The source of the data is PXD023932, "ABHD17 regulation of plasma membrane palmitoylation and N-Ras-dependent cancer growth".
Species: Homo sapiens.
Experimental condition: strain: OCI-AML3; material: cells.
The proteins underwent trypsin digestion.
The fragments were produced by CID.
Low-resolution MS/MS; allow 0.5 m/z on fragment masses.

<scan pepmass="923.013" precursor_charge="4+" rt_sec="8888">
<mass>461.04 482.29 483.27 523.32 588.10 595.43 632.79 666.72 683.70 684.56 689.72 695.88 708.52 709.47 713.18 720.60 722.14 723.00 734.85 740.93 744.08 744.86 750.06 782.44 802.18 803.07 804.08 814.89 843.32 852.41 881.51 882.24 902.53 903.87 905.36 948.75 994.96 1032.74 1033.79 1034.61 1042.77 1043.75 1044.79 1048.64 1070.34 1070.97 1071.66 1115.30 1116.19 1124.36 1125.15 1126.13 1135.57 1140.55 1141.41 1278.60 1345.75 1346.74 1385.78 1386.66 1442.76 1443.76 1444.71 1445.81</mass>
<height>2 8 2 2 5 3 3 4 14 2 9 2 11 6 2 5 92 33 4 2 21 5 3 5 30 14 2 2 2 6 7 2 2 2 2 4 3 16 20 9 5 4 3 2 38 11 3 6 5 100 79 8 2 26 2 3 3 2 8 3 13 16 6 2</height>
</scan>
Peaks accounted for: 482.29 y4 | 595.43 y5 | 708.52 y6 | 1048.64 y9 | 1135.57 y10 | 1345.75 y12 | 1442.76 y13 | 722.14 y13(2+) | 720.60 b11(2+) | 802.18 b12(2+) | 948.75 b15(2+) | 1042.77 b17(2+) | 1124.36 b18(2+) | 1070.34 b27(3+) | 902.53 y8-18 | 1033.79 b17-18(2+) | 709.47 y6 iso1 | 1346.74 y12 iso1
Top hit: (tmt)-RPHTVAPWPPAYPPVTSYPPLSQPDLLPIPR (99%)
Mods: a TMT 6/10/11-plex tag on the N-terminus; Elemental formula: C173[13C]4H267N42[15N]O43; Share of listed intensity explained: 48%; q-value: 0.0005; Protein match: Linker for activation of T-cells family member 1 (LAT, O43561); Location: 53-83; Stretches of unproven order: R1-A11, P13-V15, T16-S17, P20-L21, Q23-D25, P28-R31